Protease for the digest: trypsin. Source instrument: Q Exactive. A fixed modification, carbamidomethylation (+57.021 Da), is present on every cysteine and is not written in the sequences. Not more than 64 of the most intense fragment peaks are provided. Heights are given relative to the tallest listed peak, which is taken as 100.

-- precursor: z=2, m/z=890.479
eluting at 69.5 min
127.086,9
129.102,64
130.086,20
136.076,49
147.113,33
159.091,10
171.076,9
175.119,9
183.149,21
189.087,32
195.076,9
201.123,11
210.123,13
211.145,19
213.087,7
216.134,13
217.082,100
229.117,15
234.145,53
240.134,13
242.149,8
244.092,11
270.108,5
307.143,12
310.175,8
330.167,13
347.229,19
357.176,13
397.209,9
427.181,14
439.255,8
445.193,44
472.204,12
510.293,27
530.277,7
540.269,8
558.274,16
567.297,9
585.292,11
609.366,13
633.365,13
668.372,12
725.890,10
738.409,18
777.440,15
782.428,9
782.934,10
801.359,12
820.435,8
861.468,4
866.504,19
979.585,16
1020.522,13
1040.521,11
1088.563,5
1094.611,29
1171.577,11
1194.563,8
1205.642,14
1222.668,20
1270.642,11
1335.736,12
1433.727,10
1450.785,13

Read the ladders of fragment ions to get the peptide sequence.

The precursor has m/z 890.479 and charge 2+, which gives a neutral mass of 1778.943 Da.

Stepping through the y ions from the C-terminus, beginning from water plus a proton (19.018):
y1 147.113: +128.095 = K
y2 234.145: +87.032 = S
y3 347.229: +113.084 = L/I
y4 510.293: +163.064 = Y
y5 609.366: +99.073 = V
y6 738.409: +129.043 = E
y7 866.504: +128.095 = K
y8 979.585: +113.081 = L/I
y9 1094.611: +115.026 = D
y10 1222.668: +128.057 = Q
y11 1335.736: +113.068 = L/I
MH+ exceeds the last y ion by 444.21, corresponding to residues not identified by this step

Take a proton (1.007) as the start and read the b series from the N-terminus:
b2 217.082: +216.075 = a gap consistent with D + T, or E + S
b3 330.167: +113.085 = L/I
b4 445.193: +115.026 = D
b5 558.274: +113.081 = L/I
b7 801.359: +243.085 = a gap consistent with D + Q, or E + N, or G + W
b ion 1171.577: +370.218 = residues not identified by this step
b ion 1270.642: +99.065 = V

Result: <216.075>LDLQDLKEVYLSK, incomplete where a mass is shown. Leu and Ile weigh the same, so both are written L.

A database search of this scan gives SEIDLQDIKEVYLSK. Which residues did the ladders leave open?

216.075: SE, 216.075 by calculation
Peptide mass: 1778.930 Da (calculated).

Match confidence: 90%
Peak identities:
y1	147.11
y2	234.15
y3	347.23
y4	510.29
y5	609.37
y6	738.41
y7	866.50
y8	979.59
y9	1094.61
y10	1222.67
y11	1335.74
y11²⁺	668.37
y12	1450.79
y12²⁺	725.89
y13²⁺	782.43
b2	217.08
b3	330.17
b4	445.19
b5	558.27
b7	801.36
b10	1171.58
b11	1270.64
b12	1433.73
y1-H2O	129.10
y1-NH3	130.09
y2-H2O	216.13
y10-NH3	1205.64
b4-H2O	427.18
b5-H2O	540.27
a2	189.09
int(LS)	201.12
int(ID)	229.12
int(LQ)	242.15
int(QD)	244.09
int(DLQ)	357.18
int(DLQD)	472.20
Y immonium	136.08
y13²⁺ isotope	782.93